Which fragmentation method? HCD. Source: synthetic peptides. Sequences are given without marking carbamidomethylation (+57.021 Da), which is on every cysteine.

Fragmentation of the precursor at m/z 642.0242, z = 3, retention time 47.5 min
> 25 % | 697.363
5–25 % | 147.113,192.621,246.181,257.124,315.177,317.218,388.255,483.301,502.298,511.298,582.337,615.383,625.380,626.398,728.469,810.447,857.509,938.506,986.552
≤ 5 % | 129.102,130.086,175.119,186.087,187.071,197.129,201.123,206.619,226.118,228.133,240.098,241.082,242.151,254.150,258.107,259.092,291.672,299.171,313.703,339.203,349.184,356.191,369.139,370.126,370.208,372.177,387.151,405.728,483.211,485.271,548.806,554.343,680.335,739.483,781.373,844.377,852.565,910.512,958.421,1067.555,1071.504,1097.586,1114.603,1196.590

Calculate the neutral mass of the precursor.
That works out to 1923.051 Da: (m/z − 1.00728) × 3.

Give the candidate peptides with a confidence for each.
1. RASPVADIQEEILNAAVK	very high

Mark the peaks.
697.363 = b7 | 511.298 = b5 | 615.383 = y6 | 810.447 = b8 | 582.337 = b6 | 502.298 = y5 | 728.469 = y7 | 986.552 = y9 | 857.509 = y8 | 147.113 = y1 | 388.255 = y4 | 938.506 = b9 | 483.301 = a5 | 246.181 = y2 | 257.124 = internal NAA | 317.218 = y3 | 315.177 = b3 | 241.082 = internal EE-H2O | 299.171 = internal LNA | 1196.590 = b11 | 258.107 = internal QE | 370.208 = internal LNAA | 259.092 = internal EE | 680.335 = b7-NH3 | 554.343 = a6 | 242.151 = internal IQ | 129.102 = y1-H2O | 1097.586 = y10-NH3 | 130.086 = y1-NH3 | 206.619 = b4^2+ | 228.133 = internal LN | 548.806 = y10-H2O^2+ | 1067.555 = b10 | 356.191 = internal NAAV | 291.672 = b6^2+ | 910.512 = a9 | 186.087 = internal NA | 485.271 = y5-NH3 | 240.098 = internal QE-H2O | 1114.603 = y10 | 387.151 = internal QEE | 372.177 = internal EEI | 349.184 = b7^2+ | 197.129 = internal PV | 405.728 = b8^2+ | 369.139 = internal QEE-H2O
Probably mixed in: DATSRPTDNILIPQLIR/3 at m/z 641.69, with 175.119 = y1 | 187.071 = b2 | 626.398 = y5 | 739.483 = y6 | 844.377 = b8 | 852.565 = y7 | 958.421 = b9 | 1071.504 = b10